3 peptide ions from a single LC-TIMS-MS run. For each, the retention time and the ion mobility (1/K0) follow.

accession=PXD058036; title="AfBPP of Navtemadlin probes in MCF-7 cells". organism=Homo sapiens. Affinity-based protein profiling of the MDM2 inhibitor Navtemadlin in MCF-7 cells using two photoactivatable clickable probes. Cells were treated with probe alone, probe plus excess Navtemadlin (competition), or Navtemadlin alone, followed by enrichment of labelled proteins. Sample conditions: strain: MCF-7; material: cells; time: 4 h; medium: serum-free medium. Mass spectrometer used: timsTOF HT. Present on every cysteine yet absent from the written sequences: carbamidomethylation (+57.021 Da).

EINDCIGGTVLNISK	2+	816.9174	14.0	1.030
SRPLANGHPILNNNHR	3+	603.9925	4.9	0.867
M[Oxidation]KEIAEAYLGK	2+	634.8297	7.6	0.946